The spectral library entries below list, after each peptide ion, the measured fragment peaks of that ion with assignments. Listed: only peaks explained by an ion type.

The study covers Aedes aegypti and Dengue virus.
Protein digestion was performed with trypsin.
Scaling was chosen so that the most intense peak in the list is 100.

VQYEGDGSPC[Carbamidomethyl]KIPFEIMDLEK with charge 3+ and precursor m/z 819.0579
200.139   7 "a2";
211.107   32 "b2-NH3";
217.133   10 "internal-PF-CO";
228.134   71 "b2";
245.129   7 "internal-PF";
258.090   16 "internal-PC[Carbamidomethyl]";
258.144   15 "y2-H2O";
265.117   8 "internal-YE-CO";
276.156   9 "y2";
289.132   7 "internal-C[Carbamidomethyl]K";
293.111   10 "internal-YE";
374.171   18 "b3-NH3";
386.185   47 "internal-PC[Carbamidomethyl]K";
389.240   14 "y3";
391.196   10 "b3";
487.256   10 "internal-IPFE";
499.270   16 "internal-PC[Carbamidomethyl]KI";
504.266   14 "y4";
561.281   9 "y9^2";
635.306   18 "y5";
733.321   18 "internal-PFEIMD";
748.392   13 "y6";
877.433   13 "y7";
882.439   8 "y15^2";
968.466   9 "y17^2";
1024.500   15 "y8";
1114.509   13 "y19^2";
1115.014   22 "y19^2 isotope";
1121.555   100 "y9";
1234.649   15 "y10";
1619.818   10 "y13";
1620.828   11 "y13 isotope"
Probability correct: 0.99

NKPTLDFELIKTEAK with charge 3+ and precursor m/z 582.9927
129.102   100 "y1-H2O";
130.086   10 "y1-NH3";
147.113   13 "y1";
171.113   18 "internal-PT-CO";
181.097   19 "internal-PT-H2O";
187.144   12 "internal-TL-CO";
199.108   18 "internal-PT";
200.140   5 "y2-H2O";
215.138   7 "internal-TL";
218.150   24 "y2";
225.135   8 "b2-H2O";
226.118   33 "b2-NH3";
231.098   4 "internal-TE";
242.186   3 "internal-IK";
243.146   10 "b2";
277.118   3 "internal-FE";
302.135   3 "internal-TEA";
329.183   4 "y3-H2O";
330.166   3 "y3-NH3";
347.193   3 "y3";
390.204   4 "internal-FEL";
392.145   6 "internal-DFE";
401.754   3 "y7^2";
427.218   24 "internal-PTLD";
430.228   7 "y4-H2O";
448.240   17 "y4";
505.229   8 "internal-LDFE";
558.325   4 "y5-H2O";
574.285   5 "internal-PTLDF";
576.334   27 "y5";
597.332   4 "y10^2";
653.867   5 "y11^2";
669.356   5 "b6";
689.419   18 "y6";
704.394   3 "y12^2";
752.914   14 "y13^2";
802.501   17 "y7";
816.416   7 "b7";
913.535   3 "y8-H2O";
931.548   11 "y8";
945.478   5 "b8";
1078.612   13 "y9";
1193.636   16 "y10";
1306.711   11 "y11";
1407.773   5 "y12"
Probability correct: 0.99